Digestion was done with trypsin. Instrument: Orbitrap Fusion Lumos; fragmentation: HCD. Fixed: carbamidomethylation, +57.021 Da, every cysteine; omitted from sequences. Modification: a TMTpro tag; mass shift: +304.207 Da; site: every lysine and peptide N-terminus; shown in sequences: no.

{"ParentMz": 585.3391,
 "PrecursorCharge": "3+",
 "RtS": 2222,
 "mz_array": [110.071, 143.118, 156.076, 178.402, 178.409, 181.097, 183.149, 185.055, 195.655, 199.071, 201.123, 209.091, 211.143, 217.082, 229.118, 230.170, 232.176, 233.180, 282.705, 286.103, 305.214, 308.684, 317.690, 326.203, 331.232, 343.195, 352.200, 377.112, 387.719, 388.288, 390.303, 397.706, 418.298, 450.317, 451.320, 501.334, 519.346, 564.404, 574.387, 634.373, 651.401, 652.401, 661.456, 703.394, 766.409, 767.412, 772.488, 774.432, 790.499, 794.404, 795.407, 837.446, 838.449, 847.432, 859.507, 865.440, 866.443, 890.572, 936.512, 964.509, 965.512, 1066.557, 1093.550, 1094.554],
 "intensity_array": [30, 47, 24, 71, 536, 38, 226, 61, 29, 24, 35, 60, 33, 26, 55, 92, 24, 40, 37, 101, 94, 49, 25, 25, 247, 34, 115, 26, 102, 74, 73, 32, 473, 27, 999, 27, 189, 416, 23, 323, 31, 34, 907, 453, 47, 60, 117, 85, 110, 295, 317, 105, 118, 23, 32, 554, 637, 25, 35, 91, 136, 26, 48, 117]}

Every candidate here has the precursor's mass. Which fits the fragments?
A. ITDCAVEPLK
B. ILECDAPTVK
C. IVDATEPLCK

A, sequence ITDCAVEPLK. b and y ions matched: 13 for A, 2 for B and 2 for C.

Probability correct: 0.99
Annotation: 451.320 (y1) | 661.456 (y3) | 865.440 (b5) | 418.298 (b1) | 564.404 (y2) | 634.373 (b3) | 794.404 (b4) | 331.232 (y3^2) | 183.149 (int(PL-28)) | 519.346 (b2) | 772.488 (y4-18) | 790.499 (y4) | 837.446 (a5) | 305.214 (whole tag) | 964.509 (b6) | 390.303 (a1) | 229.118 (int(VE)) | 1093.550 (b7) | 766.409 (a4) | 282.705 (y2^2) | 936.512 (a6) | 201.123 (int(VE-28)) | 211.143 (int(PL)) | 501.334 (b2-18) | 377.112 (int(TDC)) | 217.082 (int(TD)) | 199.071 (int(TD-18)) | 847.432 (b5-18)